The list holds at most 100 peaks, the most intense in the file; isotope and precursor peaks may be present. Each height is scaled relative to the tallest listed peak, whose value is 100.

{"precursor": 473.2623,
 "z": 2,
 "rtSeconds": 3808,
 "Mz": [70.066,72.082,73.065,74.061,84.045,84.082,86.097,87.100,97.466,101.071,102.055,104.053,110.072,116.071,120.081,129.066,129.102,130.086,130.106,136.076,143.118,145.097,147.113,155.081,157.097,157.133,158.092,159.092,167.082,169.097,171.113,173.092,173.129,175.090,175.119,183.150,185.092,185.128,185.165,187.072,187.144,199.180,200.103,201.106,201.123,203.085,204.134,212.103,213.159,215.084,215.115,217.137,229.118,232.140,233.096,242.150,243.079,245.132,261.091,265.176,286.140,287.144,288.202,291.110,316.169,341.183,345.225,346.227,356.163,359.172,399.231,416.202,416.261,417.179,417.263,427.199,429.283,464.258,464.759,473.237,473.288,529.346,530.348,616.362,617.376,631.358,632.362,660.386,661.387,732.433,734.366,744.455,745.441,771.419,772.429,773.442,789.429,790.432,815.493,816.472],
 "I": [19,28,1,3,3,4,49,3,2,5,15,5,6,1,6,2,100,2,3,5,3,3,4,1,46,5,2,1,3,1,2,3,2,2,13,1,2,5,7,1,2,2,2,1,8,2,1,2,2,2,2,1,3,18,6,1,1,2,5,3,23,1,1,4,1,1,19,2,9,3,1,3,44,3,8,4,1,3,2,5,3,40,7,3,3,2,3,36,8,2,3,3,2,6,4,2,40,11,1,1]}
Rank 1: GVEMLALGR
Match confidence: 99%
Runners-up: none in contention
Modified residues: none
Mass error: -1.4 ppm
Measured neutral mass: 944.510 Da
Residues the ladder does not order: G1-V2
Fragment ions: Imm-V (72.082), Imm-E-H2O (84.045), Imm-L/I (86.097), Imm-L/I isotope (87.100), Imm-E (102.055), Imm-M (104.053), a2 (129.102), a2 isotope (130.106), int. LG-CO (143.118), b2 (157.097), int. LA-CO (157.133), y1-NH3 (158.092), int. LG (171.113), y1 (175.119), int. LA (185.128), int. VE-CO (201.123), y2-NH3 (215.115), int. ML-CO (217.137), int. VE (229.118), y2 (232.140), int. EM-CO (233.096), int. ALG (242.150), int. EM-H2O (243.079), int. ML (245.132), int. EM (261.091), y5++ (265.176), b3 (286.140), b3 isotope (287.144), int. MLA (316.169), y3 (345.225), y3 isotope (346.227), y4-NH3 (399.231), y4 (416.261), b4 (417.179), y4 isotope (417.263), precursor-H2O++ (464.258), precursor-H2O++ isotope (464.759), y5 (529.346), y5 isotope (530.348), y6 (660.386), y6 isotope (661.387), y7 (789.429), y7 isotope (790.432)

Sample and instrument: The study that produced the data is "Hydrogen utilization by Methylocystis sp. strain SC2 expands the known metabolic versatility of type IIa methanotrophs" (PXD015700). Origin (species): Methylocystis hydrogenophila. Sample conditions: strain: SC2; material: cells. Enzymatic digestion was performed using trypsin. Tandem mass spectra were obtained on Q Exactive.